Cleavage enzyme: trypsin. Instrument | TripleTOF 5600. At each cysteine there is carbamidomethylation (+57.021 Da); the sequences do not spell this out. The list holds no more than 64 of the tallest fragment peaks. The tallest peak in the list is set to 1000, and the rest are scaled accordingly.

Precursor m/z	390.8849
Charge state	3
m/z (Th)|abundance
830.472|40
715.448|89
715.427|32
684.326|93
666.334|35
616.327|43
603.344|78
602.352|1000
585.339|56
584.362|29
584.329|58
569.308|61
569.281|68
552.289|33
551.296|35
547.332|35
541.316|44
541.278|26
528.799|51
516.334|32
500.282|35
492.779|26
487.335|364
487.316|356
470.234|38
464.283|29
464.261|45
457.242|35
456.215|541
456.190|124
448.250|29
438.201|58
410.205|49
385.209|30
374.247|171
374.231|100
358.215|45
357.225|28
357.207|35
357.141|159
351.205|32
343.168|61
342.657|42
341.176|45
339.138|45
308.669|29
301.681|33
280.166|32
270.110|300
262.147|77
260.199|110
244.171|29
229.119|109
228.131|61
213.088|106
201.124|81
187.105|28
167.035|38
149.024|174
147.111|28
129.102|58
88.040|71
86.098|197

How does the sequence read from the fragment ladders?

The 3+ precursor ion, m/z 390.8849, has neutral mass 1169.633 Da.

y series (read from the C-terminus; start 19.018, water plus a proton):
y1 147.111: +128.093 = K
y2 260.199: +113.088 = L/I
y3 374.247: +114.048 = N
y4 487.316: +113.069 = L/I
y5 602.352: +115.036 = D
y6 715.427: +113.075 = L/I
y7 830.472: +115.045 = D
Going from the last y ion to the whole peptide (MH+): 340.17 = residues not identified by this step

b ladder as read from the N-terminus, with a proton (1.007) as the base:
b(n) 187.105: +186.098 = possibly W, or S + V
b(n) 341.176: +154.071 = possibly G + P
b(n) 456.215: +115.039 = D
b(n) 569.281: +113.066 = L/I
b(n) 684.326: +115.045 = D

The steps fix [186.098 Da][154.071 Da]DLDLNLK, where a mass stands for residues that they leave open. Leu and Ile weigh the same, so both are written L.

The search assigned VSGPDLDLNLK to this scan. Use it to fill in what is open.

- VS: calculated 186.100, observed 186.098
- GP: calculated 154.074, observed 154.071
Total: 1169.629 Da calculated, 1169.633 Da from the precursor.

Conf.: 0.99
Labelled peaks:
imm L/I 86.10
imm D 88.04
y1-H2O 129.10
y1 147.11
b2 187.11
internal-DL-CO 201.12
internal-PD 213.09
internal-LN 228.13
internal-DL 229.12
y4 2+ 244.17
y2 260.20
internal-GPD 270.11
y5 2+ 301.68
b4 341.18
internal-DLN 343.17
internal-SGPD 357.14
y3-NH3 357.21
y6 2+ 358.22
y3 374.25
parent-NH3 3+ 385.21
b5-H2O 438.20
b5 456.22
y8 2+ 464.26
y4 487.32
y9 2+ 492.78
b6-H2O 551.30
b6 569.28
y5-H2O 584.33
y5-NH3 585.34
y5 602.35
b7-H2O 666.33
b7 684.33
y6 715.43
y7 830.47